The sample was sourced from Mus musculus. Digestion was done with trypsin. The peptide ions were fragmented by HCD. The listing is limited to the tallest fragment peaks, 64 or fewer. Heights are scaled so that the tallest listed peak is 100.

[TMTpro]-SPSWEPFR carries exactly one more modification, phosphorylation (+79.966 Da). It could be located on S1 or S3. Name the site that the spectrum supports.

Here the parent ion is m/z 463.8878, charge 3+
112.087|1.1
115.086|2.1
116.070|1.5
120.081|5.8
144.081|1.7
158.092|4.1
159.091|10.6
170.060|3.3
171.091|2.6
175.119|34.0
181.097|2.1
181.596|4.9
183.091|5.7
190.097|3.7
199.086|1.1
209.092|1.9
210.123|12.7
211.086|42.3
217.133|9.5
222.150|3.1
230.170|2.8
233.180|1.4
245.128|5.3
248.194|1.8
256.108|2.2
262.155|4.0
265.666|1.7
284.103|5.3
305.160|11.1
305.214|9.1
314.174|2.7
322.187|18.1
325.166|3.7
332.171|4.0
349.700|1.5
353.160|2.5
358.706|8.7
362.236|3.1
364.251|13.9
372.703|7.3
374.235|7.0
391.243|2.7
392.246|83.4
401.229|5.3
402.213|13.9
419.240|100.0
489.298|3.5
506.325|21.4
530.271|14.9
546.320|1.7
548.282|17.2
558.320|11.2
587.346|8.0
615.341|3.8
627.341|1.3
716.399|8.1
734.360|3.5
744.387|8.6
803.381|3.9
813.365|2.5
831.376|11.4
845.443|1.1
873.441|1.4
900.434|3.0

It sits on S3: [TMTpro]-SPS[Phospho]WEPFR. The signal assigned to b1 at 392.246 and b2 at 489.298 is compatible with S3 and not with S1.

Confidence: 99%
Annotated peaks: {"112.087": "imm. R-NH3", "120.081": "imm. F", "158.092": "y1-NH3", "159.091": "imm. W", "175.119": "y1", "210.123": "y3(2+)", "217.133": "PF-CO internal", "245.128": "PF internal", "305.160": "y2-NH3", "305.214": "cleaved tag", "322.187": "y2", "364.251": "a1", "392.246": "b1", "401.229": "y3-H2O", "402.213": "y3-NH3", "419.240": "y3", "489.298": "b2", "530.271": "y4-H2O", "548.282": "y4", "558.320": "b3-H3PO4", "734.360": "y5", "803.381": "y6-H3PO4", "873.441": "b5-H3PO4", "900.434": "y7-H3PO4"}